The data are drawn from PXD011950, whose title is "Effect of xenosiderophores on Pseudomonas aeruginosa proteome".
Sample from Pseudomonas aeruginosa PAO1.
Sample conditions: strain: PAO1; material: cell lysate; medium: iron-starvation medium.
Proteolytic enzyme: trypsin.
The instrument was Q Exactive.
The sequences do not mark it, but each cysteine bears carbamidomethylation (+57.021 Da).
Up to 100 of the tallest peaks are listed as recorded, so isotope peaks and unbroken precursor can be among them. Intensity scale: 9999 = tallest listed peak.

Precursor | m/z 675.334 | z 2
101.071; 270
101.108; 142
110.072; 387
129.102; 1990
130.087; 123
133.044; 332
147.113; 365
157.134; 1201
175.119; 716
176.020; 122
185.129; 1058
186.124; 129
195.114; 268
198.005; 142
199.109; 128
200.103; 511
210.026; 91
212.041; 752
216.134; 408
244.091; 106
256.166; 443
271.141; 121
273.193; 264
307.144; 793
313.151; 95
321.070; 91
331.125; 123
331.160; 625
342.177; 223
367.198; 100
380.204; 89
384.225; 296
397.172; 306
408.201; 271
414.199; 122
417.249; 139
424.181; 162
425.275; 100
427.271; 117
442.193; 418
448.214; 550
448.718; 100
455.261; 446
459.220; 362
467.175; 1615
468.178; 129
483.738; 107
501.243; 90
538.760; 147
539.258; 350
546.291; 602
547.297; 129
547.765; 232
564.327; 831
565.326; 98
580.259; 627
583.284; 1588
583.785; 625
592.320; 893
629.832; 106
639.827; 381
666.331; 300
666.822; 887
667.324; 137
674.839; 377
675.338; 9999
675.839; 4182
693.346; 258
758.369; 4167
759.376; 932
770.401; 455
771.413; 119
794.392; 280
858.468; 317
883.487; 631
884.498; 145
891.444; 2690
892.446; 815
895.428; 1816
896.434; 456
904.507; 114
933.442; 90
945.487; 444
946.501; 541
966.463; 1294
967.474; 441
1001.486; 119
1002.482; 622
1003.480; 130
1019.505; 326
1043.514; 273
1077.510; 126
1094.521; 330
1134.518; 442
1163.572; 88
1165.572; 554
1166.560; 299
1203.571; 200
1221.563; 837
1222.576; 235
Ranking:
* KSDQPTLICCK	0.99
Mods: only the fixed ones | Explained intensity: 29% | Backbone bonds with an ion: 10 of 10 | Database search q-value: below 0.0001 | Protein: Transketolase (tktA, Q9I5Y8) | Location: 233-243
Annotated peaks:
mz,ion
147.113,y1+
307.144,y2+
467.175,y3+
580.259,y4+
693.346,y5+
794.392,y6+
891.444,y7+
1019.505,y8+
1221.563,y10+
216.134,b2+
331.160,b3+
459.220,b4+
770.401,b7+
883.487,b8+
1043.514,b9+
129.102,y1-H2O+
130.087,y1-NH3+
1001.486,y8-H2O+
1002.482,y8-NH3+
199.109,b2-NH3+
313.151,b3-H2O+
442.193,b4-NH3+
101.108,a1+
666.331,p-H2O++
666.822,p-NH3++
331.125,int. SDQ
425.275,int. PTLI
101.071,immonium Q
133.044,immonium C(cam)
468.178,y3+ 13C
667.324,p-NH3++ 13C
884.498,b8+ 13C
892.446,y7+ 13C
1003.480,y8-NH3+ 13C
1222.576,y10+ 13C
Probable second peptide in the scan: AIAQAHPDELER/2 at m/z 675.35, with y1+ 175.119, b2+ 185.129, b3+ 256.166, b4+ 384.225, y3+ 417.249, b5+ 455.261, y4+ 546.291, b6+ 592.320, y6+ 758.369, y7+ 895.428, b9+ 933.442, y8+ 966.463, y9+ 1094.521